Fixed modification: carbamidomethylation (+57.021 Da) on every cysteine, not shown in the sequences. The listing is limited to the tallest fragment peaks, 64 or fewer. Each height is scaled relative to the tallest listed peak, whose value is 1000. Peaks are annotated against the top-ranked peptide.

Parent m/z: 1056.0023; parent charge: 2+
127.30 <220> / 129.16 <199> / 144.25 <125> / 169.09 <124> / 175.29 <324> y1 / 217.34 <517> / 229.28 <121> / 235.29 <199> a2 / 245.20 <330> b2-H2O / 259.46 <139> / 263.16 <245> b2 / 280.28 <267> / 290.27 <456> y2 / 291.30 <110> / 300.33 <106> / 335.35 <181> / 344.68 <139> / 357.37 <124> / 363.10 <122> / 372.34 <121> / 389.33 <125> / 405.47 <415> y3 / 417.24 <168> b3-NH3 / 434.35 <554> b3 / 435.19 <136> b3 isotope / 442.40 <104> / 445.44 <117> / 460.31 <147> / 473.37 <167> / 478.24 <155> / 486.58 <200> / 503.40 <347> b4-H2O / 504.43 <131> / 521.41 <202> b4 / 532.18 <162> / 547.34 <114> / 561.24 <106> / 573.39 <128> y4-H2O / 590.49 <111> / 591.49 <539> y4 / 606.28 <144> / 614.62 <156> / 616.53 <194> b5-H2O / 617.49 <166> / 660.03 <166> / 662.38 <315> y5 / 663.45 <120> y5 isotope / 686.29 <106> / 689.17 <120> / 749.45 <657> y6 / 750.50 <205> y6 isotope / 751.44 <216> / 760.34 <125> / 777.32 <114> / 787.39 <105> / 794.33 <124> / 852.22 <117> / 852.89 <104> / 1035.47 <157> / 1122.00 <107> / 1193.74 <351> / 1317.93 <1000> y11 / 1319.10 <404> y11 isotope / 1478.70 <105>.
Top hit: VYK(carb)SLCPVSWVSAWDDR (0.90)
Formula: C95H139N25O28S
Precursor mass error: -2.0 ppm
From protein: Cytochrome c oxidase subunit 6B1 (Cox6b1, P56391)
Position in protein: 60-76
Taxon: Mus musculus
Residues whose order the peaks leave open: V1-Y2, L5-C6, P7-V11

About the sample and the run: Species in the dataset: Homo sapiens and Mus musculus. Sample details: genotype: Abca4-/-Rdh8-/- double knockout; material: retina. The peptides come from proteins digested with trypsin. The instrument in this experiment was Orbitrap Fusion Lumos; ions were fragmented by HCD. Expect fragment mass errors of up to 0.5 m/z.